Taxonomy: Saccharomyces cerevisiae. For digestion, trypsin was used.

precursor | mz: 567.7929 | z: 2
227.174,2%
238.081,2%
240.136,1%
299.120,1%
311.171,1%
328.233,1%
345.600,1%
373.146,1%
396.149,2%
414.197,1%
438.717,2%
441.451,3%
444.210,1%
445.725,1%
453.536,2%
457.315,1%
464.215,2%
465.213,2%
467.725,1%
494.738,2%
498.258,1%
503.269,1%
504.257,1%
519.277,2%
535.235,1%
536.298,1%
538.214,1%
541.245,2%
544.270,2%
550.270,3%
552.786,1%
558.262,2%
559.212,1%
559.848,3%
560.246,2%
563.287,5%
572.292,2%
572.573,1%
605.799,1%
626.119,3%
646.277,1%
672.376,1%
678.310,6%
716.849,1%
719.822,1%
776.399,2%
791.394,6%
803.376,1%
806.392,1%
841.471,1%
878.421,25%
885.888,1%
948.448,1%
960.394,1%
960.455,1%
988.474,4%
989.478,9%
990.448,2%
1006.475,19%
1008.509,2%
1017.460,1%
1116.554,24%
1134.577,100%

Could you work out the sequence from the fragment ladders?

A neutral mass of 1133.571 Da follows from the precursor at m/z 567.7929 with charge 2+.

y ladder, read from the C-terminal end, beginning with water plus a proton (19.018):
y 464.215: +445.197 = an unassigned stretch
y 563.287: +99.072 = V
y 678.310: +115.023 = D
y 791.394: +113.084 = L/I
y 878.421: +87.027 = S
y 1006.475: +128.054 = Q
How far from the last y ion to MH+? 128.10 = K

Partial sequence: KQSLDV<gap 445.197>. Read L as L or I.

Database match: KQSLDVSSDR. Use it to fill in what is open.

445.197: SSDR, 445.192 by calculation
The whole peptide comes to 1133.568 Da, against 1133.571 measured.

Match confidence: confident
Interpreted peaks: 240.136 = b2-17, 444.210 = int. QSLD, 464.215 = y4, 494.738 = y9-18(2+), 563.287 = y5, 678.310 = y6, 791.394 = y7, 878.421 = y8, 960.455 = b9, 988.474 = y9-18, 989.478 = y9-17, 1006.475 = y9, 1134.577 = precursor